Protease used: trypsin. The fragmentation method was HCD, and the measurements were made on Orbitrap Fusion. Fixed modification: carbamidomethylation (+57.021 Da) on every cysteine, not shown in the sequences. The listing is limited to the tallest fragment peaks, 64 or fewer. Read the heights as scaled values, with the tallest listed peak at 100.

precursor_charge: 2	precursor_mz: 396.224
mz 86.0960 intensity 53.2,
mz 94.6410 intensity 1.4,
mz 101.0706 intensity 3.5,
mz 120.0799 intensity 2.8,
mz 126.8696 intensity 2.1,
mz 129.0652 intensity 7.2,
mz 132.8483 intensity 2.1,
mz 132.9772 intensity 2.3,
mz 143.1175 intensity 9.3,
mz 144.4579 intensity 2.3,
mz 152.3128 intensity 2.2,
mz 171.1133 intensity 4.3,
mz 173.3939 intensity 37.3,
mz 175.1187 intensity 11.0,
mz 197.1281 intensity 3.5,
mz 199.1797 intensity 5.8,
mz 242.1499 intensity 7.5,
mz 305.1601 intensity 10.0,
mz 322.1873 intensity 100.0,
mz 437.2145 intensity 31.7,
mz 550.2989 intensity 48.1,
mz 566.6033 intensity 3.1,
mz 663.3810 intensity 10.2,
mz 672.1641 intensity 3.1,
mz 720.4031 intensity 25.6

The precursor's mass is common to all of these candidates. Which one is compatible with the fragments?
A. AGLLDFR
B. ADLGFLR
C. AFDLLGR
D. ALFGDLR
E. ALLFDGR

The peptide is AGLLDFR (A). The b and y ion matches total 8 for A, 2 for B, 2 for C, 2 for D and 2 for E.

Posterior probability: 0.99
Assigned peaks: 86.0960 = L/I immonium, 101.0706 = a2, 120.0799 = F immonium, 129.0652 = b2, 143.1175 = GL-CO internal, 171.1133 = GL internal, 175.1187 = y1, 242.1499 = b3, 305.1601 = y2-NH3, 322.1873 = y2, 437.2145 = y3, 550.2989 = y4, 663.3810 = y5, 720.4031 = y6